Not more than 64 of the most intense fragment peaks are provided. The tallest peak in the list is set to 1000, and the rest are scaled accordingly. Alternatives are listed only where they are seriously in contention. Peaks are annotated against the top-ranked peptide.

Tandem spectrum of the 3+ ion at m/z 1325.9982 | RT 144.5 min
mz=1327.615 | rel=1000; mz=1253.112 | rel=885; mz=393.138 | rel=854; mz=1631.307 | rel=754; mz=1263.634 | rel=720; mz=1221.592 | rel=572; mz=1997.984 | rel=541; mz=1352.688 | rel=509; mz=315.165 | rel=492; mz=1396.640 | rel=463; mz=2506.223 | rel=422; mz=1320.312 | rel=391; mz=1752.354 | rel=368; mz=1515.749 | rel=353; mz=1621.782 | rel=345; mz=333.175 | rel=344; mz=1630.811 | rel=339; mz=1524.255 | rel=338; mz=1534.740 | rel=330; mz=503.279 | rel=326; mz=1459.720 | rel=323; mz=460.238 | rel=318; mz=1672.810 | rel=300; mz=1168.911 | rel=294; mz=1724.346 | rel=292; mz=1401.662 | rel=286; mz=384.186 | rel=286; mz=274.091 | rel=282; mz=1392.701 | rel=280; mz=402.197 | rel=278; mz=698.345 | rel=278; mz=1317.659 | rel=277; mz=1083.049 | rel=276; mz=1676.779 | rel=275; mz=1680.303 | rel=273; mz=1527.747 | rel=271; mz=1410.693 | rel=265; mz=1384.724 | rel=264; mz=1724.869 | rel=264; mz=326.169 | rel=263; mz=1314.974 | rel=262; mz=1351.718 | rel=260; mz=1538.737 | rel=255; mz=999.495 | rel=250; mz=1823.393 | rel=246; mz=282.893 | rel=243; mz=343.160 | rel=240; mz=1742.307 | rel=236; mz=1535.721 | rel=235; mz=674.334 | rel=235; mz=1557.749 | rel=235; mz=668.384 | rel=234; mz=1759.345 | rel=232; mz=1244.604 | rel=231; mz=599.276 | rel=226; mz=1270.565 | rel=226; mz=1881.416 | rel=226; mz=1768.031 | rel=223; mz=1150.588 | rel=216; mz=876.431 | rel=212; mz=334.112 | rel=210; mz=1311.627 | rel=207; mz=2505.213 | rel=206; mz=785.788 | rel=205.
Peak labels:
333.175	y3
503.279	y5
1150.588	y10
1392.701	y12
876.431	y15^2+
1083.049	y19^2+
2505.213	y22
1253.112	y22^2+
1352.688	y24^2+
1459.720	y26^2+
1524.255	y27^2+
1630.811	y29^2+
1752.354	y32^2+
315.165	b3
402.197	b4
1672.810	b31^2+
1244.604	y22-NH3^2+
1401.662	y25-NH3^2+
1515.749	y27-NH3^2+
384.186	b4-H2O
599.276	b7-H2O
698.345	b8-H2O
1320.312	prec-NH3^3+
343.160	internal NVE
1631.307	y29^2+ 13C
2506.223	y22 13C
Top candidate: SQVSAGSVNVEVDAKPQDNLSVIMDEIRAQYEGIADK (confidence 90%)
Mods: none; Molecular formula: C168H275N47O62S; Explained intensity: 43%; Cleavages seen: 15 of 36; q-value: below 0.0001; Species: Sparus aurata

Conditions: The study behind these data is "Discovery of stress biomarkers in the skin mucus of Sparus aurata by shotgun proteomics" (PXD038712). The specimen is from Sparus aurata. Sample details: material: skin mucus; treatment: hypoxia. Enzyme used for proteolysis: trypsin. The spectra were recorded on Q Exactive.